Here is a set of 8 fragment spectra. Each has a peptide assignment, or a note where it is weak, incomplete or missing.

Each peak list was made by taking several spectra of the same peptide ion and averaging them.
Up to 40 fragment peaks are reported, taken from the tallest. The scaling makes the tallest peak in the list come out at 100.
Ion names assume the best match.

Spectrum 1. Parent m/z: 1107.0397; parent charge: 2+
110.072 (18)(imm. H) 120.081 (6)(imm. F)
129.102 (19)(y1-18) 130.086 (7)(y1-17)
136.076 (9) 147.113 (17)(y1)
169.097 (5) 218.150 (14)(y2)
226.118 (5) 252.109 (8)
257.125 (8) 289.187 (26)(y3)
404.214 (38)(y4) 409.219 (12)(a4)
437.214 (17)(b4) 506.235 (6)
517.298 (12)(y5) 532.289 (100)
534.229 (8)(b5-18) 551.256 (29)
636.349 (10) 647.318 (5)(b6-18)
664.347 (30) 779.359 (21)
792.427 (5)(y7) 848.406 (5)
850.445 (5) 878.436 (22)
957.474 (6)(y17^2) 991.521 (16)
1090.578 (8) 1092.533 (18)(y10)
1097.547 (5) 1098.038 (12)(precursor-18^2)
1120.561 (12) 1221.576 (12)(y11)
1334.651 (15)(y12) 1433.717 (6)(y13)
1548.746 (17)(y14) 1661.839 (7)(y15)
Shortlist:
* LGEHN[+0.9840]IDVLEGNEQFIN[+0.9840]AAK: tentative
* LGEHNIDVLEGN[+0.9840]EQFIN[+0.9840]AAK: tentative

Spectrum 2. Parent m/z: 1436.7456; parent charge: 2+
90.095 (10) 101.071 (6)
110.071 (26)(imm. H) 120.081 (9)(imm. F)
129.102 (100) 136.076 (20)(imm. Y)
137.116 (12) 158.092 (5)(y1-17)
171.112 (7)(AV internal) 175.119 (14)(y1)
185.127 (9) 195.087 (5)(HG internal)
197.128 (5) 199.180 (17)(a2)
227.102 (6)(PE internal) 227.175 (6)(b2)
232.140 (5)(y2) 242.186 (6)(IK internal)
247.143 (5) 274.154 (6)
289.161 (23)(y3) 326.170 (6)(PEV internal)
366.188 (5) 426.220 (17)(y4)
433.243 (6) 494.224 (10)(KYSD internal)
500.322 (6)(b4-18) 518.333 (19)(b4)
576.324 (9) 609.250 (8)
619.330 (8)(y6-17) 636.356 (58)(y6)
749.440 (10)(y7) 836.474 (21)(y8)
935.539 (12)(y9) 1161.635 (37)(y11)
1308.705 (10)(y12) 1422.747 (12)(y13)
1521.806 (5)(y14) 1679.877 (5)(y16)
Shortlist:
* LIKYSDN[+0.9840]GSTLSAVNFPEVSLPLHGGR: confident
Species: Escherichia coli

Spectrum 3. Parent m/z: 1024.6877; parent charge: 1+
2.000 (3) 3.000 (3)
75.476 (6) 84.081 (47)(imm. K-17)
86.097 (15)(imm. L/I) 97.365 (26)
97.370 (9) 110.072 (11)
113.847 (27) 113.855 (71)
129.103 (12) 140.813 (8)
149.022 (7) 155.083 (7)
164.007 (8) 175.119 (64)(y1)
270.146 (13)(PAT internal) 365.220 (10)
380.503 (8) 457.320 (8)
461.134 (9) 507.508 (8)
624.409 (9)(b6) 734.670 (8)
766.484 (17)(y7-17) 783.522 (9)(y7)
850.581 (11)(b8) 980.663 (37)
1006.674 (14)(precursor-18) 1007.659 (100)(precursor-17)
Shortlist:
* KLPATIILR: fairly confident
Species: Escherichia coli

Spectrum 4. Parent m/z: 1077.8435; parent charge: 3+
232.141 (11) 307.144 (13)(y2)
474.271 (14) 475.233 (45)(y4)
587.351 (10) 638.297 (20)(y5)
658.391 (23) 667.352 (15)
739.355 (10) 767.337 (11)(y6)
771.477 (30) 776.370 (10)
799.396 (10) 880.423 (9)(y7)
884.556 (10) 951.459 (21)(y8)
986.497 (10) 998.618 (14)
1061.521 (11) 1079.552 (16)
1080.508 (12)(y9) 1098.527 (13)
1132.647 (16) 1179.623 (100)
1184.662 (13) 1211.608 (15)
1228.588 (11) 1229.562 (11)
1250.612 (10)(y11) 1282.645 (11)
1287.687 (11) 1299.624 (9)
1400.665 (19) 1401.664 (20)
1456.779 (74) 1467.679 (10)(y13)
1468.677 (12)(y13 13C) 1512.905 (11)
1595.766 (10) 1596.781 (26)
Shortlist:
* KVAYDTAHYC[+57.0215]LLDTLGC[+57.0215]GLEALEYPAC[+57.0215]K: fairly confident
Species: Escherichia coli

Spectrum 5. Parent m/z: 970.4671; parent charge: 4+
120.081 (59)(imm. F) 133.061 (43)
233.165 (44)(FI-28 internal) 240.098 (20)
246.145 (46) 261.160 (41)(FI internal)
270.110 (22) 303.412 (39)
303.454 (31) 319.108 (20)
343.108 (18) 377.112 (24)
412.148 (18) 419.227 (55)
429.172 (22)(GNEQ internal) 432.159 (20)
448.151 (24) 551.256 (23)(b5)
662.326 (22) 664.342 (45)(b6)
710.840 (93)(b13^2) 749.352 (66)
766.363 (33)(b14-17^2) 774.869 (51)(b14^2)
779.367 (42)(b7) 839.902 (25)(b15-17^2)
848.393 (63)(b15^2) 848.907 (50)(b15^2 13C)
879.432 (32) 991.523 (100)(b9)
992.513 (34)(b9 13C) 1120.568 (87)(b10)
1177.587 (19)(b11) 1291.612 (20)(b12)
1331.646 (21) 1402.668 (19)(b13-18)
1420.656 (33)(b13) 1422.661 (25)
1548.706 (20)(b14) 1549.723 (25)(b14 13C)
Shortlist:
* LGEHNIDVLEGNEQFINAAKIITHPNFN[+0.9840]GNTLDN[+0.9840]D: doubtful
* LGEHNIDVLEGNEQFINAAKIITHPNFN[+0.9840]GN[+0.9840]TLDND: doubtful
* LGEHNIDVLEGNEQFINAAKIITHPN[+0.9840]FN[+0.9840]GNTLDND: doubtful
* LGEHNIDVLEGNEQFIN[+0.9840]AAKIITHPNFN[+0.9840]GNTLDND: doubtful

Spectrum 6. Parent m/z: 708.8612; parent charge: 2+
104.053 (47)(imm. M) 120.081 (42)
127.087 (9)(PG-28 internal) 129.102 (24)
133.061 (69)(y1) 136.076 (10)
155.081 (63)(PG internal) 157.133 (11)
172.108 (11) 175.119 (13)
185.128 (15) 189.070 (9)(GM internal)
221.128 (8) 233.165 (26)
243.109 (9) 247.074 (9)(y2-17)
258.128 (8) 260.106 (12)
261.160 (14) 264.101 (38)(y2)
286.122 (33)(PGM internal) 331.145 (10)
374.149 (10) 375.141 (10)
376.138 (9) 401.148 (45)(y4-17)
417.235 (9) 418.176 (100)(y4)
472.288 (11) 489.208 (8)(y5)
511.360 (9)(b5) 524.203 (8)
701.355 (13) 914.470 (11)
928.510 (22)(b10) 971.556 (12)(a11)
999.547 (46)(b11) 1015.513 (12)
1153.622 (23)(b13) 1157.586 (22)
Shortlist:
* KIGVLTSGGDAPGMN: fairly confident
Species: Escherichia coli

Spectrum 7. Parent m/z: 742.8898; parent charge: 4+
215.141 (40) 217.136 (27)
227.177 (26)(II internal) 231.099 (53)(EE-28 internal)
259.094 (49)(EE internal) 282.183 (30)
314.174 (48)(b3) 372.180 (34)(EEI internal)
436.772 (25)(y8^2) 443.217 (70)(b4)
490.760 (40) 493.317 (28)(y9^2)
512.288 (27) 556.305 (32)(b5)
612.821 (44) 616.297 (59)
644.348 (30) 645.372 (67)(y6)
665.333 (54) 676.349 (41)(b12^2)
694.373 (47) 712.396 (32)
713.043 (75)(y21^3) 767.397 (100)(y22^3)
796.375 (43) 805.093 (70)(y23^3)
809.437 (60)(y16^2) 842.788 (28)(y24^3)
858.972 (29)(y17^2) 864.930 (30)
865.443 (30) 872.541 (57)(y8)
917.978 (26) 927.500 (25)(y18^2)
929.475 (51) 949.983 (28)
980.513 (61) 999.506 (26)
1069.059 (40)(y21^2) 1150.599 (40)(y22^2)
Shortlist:
* LAEEIIYGPEHVSTGASNDIKVATNLAR: fairly confident
Species: Escherichia coli

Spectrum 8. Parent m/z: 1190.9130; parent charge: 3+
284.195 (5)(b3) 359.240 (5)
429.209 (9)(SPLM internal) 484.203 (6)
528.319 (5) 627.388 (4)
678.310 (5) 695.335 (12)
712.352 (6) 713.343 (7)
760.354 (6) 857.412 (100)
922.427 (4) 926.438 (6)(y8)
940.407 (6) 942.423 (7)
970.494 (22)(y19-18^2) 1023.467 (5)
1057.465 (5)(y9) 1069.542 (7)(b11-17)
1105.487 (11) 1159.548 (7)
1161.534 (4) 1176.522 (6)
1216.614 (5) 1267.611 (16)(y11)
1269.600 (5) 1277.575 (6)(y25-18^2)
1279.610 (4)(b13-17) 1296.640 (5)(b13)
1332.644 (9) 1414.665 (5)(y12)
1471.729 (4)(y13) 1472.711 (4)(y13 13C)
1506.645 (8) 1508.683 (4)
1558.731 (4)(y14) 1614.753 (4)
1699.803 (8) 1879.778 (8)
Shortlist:
* LAVVSTANQDSPLMGEAISGASGFPIMGLDVWEHA: tentative

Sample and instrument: Sampled organism(s): Escherichia coli. Fragmentation | HCD.